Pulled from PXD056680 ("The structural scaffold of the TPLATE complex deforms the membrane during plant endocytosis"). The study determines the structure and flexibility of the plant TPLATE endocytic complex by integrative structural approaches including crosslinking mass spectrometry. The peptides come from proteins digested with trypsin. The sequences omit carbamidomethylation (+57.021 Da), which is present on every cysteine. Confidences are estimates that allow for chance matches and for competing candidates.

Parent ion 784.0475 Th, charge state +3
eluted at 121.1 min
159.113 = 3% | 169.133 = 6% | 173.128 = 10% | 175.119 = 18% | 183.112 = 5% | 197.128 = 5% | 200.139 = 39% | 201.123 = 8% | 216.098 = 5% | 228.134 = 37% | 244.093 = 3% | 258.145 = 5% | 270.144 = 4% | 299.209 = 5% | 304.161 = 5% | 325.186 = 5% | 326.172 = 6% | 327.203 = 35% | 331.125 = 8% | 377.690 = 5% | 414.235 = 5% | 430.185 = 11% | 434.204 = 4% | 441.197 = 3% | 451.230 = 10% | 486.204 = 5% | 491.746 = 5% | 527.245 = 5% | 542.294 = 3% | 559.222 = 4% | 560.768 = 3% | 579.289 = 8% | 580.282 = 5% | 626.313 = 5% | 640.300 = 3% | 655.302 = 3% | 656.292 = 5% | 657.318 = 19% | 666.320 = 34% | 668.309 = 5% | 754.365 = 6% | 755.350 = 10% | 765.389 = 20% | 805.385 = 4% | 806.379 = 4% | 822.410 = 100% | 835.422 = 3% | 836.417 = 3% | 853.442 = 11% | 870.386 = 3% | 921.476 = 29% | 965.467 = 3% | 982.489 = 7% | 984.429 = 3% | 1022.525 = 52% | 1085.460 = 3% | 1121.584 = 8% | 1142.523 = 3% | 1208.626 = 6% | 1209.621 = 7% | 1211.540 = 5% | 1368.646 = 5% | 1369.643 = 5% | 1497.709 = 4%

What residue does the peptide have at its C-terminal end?
R, that is, arginine.

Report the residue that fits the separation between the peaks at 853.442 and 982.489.
Gap 129.047: glutamine (Q) with deamidation, residue mass 129.043.

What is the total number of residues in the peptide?
Peptide length = 21 residues.

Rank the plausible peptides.
  NLVSQDPVQ(deam)CSVTVGVSQFER: 99%

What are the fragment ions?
[(169.133, "internal PV-CO"), (173.128, "internal VT-CO"), (175.119, "y1"), (183.112, "internal VT-H2O"), (197.128, "internal PV"), (200.139, "a2"), (201.123, "internal VT"), (216.098, "internal SQ"), (228.134, "b2"), (244.093, "internal QD"), (258.145, "internal TVG"), (299.209, "a3"), (304.161, "y2"), (326.172, "internal PVQ(deam)"), (327.203, "b3"), (331.125, "internal SQD"), (414.235, "b4"), (434.204, "y3-NH3"), (441.197, "internal DPVQ(deam)"), (451.230, "y3"), (486.204, "internal PVQ(deam)C"), (542.294, "b5"), (579.289, "y4"), (640.300, "b6-NH3"), (657.318, "b6"), (666.320, "y5"), (754.365, "b7"), (765.389, "y6"), (805.385, "y7-NH3"), (822.410, "y7"), (835.422, "b8-H2O"), (836.417, "b8-NH3"), (853.442, "b8"), (921.476, "y8"), (965.467, "b9-NH3"), (982.489, "b9"), (1022.525, "y9"), (1121.584, "y10"), (1142.523, "b10"), (1208.626, "y11"), (1209.621, "y11 iso1"), (1211.540, "b11-H2O"), (1368.646, "y12"), (1369.643, "y12 iso1"), (1497.709, "y13")]

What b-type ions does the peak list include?
b2, b3, b4, b5, b6, b7, b8, b9 and b10.

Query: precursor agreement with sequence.
The calculated m/z is 784.0496, so the error is -2.7 ppm.

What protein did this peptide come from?
Protein TPLATE (TPLATE, F4J8D3), residues 836 to 856 (shared; other genes: 1).